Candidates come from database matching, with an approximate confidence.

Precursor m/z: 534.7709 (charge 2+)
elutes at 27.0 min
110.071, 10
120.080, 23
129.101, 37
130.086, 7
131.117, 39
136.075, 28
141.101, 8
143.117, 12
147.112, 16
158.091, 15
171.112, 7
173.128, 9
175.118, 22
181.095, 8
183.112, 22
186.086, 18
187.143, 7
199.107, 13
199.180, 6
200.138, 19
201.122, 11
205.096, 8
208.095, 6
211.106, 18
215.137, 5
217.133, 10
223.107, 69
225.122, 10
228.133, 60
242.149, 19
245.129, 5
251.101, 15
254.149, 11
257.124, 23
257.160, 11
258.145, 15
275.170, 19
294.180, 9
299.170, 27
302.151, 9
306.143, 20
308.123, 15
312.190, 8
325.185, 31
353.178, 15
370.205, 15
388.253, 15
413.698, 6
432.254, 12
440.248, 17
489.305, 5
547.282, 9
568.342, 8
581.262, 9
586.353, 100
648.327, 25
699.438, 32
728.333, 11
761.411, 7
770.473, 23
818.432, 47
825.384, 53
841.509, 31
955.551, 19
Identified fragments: 175.118 is y1, 432.254 is y4, 547.282 is y5, 648.327 is y6, 761.411 is y7, 818.432 is y8, 251.101 is b2, 308.123 is b3, 158.091 is y1-NH3, 223.107 is a2, 258.145 is int. SLG, 136.075 is Imm-Y
Possible sequences: {"SYGLTDSLGR": "near certain"}
Modified residues: none
Precursor error: +2.3 ppm
Share of listed intensity explained: 23%
Bond coverage: 6 of 9
Cleavage: one end was not made by the enzyme

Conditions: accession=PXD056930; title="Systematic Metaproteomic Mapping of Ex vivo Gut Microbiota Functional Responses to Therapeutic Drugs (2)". Conditions of this sample: organism: human gut metagenome; material: feces (ex vivo cultured gut microbiota). Digest: trypsin. Acquisition details: instrument Orbitrap Exploris 480, fragmentation HCD.